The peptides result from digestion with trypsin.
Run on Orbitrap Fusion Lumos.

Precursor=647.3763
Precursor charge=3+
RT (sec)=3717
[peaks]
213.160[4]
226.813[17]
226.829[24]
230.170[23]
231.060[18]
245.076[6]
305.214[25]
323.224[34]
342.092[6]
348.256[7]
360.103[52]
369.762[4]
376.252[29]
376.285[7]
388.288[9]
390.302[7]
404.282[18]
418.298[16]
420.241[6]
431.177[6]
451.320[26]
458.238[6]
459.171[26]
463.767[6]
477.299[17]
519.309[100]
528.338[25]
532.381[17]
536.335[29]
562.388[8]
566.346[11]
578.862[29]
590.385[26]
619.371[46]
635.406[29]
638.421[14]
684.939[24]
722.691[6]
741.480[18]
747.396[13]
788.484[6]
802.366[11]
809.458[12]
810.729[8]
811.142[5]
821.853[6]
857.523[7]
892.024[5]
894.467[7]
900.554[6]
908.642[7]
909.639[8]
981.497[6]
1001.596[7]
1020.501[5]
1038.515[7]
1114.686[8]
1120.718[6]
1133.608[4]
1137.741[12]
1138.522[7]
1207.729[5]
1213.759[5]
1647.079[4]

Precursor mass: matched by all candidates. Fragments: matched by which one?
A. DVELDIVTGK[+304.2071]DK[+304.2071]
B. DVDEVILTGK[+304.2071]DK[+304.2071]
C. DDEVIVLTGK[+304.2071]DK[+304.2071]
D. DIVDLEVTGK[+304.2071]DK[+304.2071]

The answer is DDEVIVLTGK[+304.2071]DK[+304.2071], option C.

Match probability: 0.99
Fragment ions: 231.06 is b2, 305.21 is intact tag, 342.09 is b3-H2O, 360.10 is b3, 431.18 is a4, 451.32 is y1, 459.17 is b4, 528.34 is y4^2+, 566.35 is y2, 578.86 is y5^2+, 635.41 is y6^2+, 684.94 is y7^2+, 741.48 is y8^2+